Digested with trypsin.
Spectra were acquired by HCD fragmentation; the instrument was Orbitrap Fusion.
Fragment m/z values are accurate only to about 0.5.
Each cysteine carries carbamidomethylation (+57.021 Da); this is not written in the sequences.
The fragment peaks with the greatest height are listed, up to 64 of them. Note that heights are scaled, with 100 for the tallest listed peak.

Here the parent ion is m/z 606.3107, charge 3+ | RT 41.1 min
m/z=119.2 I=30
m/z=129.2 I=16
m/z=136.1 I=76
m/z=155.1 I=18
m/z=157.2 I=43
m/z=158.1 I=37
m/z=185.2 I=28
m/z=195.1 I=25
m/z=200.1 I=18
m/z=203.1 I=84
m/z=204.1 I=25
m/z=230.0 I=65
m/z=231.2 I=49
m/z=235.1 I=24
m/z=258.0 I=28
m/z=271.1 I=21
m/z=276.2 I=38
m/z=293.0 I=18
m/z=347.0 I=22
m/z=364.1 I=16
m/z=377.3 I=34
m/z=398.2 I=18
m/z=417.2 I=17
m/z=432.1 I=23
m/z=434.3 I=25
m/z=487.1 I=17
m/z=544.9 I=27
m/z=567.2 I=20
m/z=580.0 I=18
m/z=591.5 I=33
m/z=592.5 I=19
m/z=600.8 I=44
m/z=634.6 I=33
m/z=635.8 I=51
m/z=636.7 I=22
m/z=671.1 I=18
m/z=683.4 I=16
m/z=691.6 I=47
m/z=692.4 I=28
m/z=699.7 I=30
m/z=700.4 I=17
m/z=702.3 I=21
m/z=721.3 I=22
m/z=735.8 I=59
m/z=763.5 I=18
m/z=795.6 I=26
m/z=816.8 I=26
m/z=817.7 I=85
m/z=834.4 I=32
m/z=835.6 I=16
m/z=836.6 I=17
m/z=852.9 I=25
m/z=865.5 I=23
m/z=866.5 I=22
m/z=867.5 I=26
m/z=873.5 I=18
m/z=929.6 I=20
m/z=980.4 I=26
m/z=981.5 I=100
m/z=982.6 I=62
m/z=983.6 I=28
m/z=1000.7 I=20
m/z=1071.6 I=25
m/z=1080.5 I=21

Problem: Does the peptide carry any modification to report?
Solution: None.

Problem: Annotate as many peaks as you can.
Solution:
imm Y: 136.1
y14^2: 735.8
y12^2: 635.8
a2: 157.2
y2: 276.2
y13^2: 699.7
b2: 185.2
y10: 1071.6
y9: 1000.7
y8: 929.6
y6-H2O: 683.4

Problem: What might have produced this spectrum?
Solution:
#1 LAYAQAQAAIDGRPDEK [almost certain, 99%]

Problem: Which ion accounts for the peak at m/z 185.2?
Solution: The peak at m/z 185.2 is the ion b2, which here means the first 2 residues (LA), charge 1+.

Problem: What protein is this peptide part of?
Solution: Ribonuclease R (rnr, A0AAX3WLK4), residues 389 to 405.

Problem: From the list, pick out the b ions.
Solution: b2.

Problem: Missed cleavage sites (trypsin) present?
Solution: Count: 0.